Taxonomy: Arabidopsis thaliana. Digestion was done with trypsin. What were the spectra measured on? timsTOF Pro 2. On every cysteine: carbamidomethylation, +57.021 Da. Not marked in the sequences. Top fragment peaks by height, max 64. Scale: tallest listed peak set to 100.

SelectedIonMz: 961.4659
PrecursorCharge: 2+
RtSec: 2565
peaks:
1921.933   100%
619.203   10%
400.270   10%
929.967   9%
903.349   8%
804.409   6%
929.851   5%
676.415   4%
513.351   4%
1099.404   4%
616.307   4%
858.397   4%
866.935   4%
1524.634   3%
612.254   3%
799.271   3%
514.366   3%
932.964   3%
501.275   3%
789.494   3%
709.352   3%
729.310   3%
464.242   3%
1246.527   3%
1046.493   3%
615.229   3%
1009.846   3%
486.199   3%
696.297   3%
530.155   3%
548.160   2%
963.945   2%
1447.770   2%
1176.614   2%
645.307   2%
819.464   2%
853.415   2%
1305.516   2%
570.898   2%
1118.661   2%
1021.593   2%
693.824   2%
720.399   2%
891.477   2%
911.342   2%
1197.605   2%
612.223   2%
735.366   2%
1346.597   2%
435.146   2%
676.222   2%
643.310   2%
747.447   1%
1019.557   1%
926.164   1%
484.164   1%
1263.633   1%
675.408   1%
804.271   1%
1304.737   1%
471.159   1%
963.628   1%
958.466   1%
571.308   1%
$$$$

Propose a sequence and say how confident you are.
(+42.01)-M(+15.99)ENDAGQVTELYIPRK
Estimated probability: 99%

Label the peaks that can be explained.
| m/z | ion |
|---|---|
| 400.270 | y3 |
| 513.351 | y4 |
| 676.415 | y5 |
| 789.494 | y6 |
| 1118.661 | y9 |
| 866.935 | y15++ |
| 548.160 | b4 |
| 619.203 | b5 |
| 676.222 | b6 |
| 804.271 | b7 |
| 903.349 | b8 |
| 1246.527 | b11 |
| 484.164 | b4-CH4SO |
| 530.155 | b4-H2O |
| 612.223 | b6-CH4SO |
| 1921.933 | precursor |

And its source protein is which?
Small ribosomal subunit protein eS21z (RPS21B, Q9M337), residues 1 to 16.

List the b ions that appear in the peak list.
b4, b5, b6, b7, b8 and b11.

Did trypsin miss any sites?
The peptide has 1, after R15.